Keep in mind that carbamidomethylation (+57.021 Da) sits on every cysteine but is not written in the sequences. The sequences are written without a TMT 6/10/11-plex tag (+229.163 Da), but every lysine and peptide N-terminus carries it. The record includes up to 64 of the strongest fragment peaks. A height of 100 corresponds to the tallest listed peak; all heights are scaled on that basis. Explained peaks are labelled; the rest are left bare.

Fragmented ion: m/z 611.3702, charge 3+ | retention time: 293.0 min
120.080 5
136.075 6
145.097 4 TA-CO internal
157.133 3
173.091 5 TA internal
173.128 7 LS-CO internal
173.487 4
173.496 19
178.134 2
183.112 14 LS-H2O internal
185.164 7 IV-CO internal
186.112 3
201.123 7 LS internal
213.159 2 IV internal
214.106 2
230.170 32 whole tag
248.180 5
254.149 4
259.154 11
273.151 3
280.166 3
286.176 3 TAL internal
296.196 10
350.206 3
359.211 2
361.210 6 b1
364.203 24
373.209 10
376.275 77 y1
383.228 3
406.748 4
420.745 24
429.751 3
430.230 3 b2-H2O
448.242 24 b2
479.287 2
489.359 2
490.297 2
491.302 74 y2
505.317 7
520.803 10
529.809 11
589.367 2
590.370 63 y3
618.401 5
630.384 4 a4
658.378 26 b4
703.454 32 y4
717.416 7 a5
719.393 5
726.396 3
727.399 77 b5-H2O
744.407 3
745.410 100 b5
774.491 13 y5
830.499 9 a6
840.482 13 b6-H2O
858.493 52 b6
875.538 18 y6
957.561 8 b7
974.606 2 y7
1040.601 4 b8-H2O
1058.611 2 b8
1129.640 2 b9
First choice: MSPLSIVTALVDK, probability 99%
Modifications: only the fixed ones
Elemental formula: C77[13C]8H148N16[15N]2O23S
Calculated mass: 1831.0895 Da
Error: -0.4 ppm
Cleavages seen: 11 of 12
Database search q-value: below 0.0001
Source protein: Acyl-CoA thioesterase 9 (ACOT9, A0A8W4FG64)
Location: 158-170
Taxon: Sus scrofa
Precursor neutral mass: 1831.089 Da

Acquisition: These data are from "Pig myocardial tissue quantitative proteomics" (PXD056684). The sample comes from Sus scrofa domesticus. Conditions of this sample: strain: Large White; material: myocardial tissue. The protease used was trypsin. How were the spectra acquired? On Orbitrap Fusion, using HCD.